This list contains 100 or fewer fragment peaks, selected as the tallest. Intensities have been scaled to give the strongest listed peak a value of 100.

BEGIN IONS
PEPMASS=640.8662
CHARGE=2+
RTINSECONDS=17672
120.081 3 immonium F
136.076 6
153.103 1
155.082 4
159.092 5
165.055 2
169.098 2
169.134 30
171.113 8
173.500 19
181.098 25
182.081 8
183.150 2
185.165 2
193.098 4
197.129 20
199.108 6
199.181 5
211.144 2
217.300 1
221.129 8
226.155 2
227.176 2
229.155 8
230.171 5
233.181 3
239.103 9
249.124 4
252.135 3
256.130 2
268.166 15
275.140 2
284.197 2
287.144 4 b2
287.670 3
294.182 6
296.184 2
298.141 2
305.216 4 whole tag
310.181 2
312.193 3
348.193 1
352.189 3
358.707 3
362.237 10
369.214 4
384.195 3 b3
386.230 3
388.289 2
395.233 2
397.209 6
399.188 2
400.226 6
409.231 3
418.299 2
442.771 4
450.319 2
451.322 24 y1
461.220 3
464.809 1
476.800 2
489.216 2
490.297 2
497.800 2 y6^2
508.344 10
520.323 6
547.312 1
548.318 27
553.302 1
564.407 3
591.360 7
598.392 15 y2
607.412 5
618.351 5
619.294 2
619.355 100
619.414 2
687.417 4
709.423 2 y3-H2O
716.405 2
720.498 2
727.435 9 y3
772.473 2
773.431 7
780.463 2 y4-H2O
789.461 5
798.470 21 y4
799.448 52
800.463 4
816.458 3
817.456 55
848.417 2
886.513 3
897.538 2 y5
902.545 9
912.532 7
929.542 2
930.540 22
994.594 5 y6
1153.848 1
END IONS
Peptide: (ac)-MIPVAEFK(tmtpro) (prob. 0.90)
Modified residues: acetylation on the N-terminus and a TMTpro tag on K8 | Elemental formula: C54[13C]7H98N10[15N]2O15S | Intensity explained: 13% | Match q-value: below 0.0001 | From protein: Volume-regulated anion channel subunit LRRC8E (Lrrc8e, Q66JT1) | Position in protein: 1-8 | Organism: Mus musculus | Measured neutral mass: 1279.718 Da | Residues the ladder does not order: M1-I2

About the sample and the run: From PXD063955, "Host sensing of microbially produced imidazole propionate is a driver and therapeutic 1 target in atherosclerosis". Organism: Mus musculus. For digestion, trypsin was used. Which instrument and fragmentation? Orbitrap Fusion and HCD.